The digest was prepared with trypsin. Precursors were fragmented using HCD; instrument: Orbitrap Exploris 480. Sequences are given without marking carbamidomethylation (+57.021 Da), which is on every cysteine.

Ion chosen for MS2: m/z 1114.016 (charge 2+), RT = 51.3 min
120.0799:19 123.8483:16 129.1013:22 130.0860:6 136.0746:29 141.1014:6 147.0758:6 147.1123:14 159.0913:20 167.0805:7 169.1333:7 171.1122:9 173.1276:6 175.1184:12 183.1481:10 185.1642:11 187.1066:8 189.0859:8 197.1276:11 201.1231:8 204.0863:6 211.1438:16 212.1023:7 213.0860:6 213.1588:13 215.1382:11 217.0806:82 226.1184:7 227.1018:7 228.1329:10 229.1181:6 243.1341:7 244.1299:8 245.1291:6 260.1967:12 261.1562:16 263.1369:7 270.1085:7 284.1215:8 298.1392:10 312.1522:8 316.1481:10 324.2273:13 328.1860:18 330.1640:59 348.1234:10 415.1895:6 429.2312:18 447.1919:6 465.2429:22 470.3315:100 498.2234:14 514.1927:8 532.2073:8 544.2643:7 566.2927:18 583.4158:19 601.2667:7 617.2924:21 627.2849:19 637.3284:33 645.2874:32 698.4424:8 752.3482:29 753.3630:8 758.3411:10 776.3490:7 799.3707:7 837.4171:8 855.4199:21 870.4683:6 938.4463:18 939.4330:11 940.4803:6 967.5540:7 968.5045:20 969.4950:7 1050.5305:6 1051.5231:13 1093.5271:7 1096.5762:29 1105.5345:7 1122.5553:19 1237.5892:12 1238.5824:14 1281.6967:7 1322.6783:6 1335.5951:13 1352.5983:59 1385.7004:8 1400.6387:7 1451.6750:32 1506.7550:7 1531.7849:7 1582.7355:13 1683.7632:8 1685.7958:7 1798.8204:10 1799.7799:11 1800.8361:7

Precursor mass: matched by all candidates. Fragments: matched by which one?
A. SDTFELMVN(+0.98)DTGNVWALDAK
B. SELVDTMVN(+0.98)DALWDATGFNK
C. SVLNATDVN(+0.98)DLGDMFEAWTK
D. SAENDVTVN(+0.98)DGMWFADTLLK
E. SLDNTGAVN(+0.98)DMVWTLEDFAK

Option B, SELVDTMVN(+0.98)DALWDATGFNK. How many b and y ions does each candidate match? 1 for A, 20 for B, 2 for C, 2 for D and 3 for E.

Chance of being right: 95%
Assignments: F immonium (120.0799), y1-H2O (129.1013), y1-NH3 (130.0860), y1 (147.1123), W immonium (159.0913), internal LV-CO (185.1642), a2 (189.0859), internal LV (213.1588), internal EL-CO (215.1382), b2 (217.0806), internal EL (243.1341), y2-NH3 (244.1299), y2 (261.1562), internal VDT-H2O (298.1392), b3-H2O (312.1522), internal VDT (316.1481), internal LVD (328.1860), b3 (330.1640), internal DTM (348.1234), b4 (429.2312), internal VDTM (447.1919), y4 (465.2429), b5 (544.2643), y5 (566.2927), y6 (637.3284), y7 (752.3482), b7-H2O (758.3411), b7 (776.3490), y8 (938.4463), y9 (1051.5231), y10-NH3 (1105.5345), y10 (1122.5553), y11 (1237.5892), y11 M+1 (1238.5824), y12-NH3 (1335.5951), y12 (1352.5983), y13 (1451.6750), y14 (1582.7355), y15 (1683.7632), y16 (1798.8204)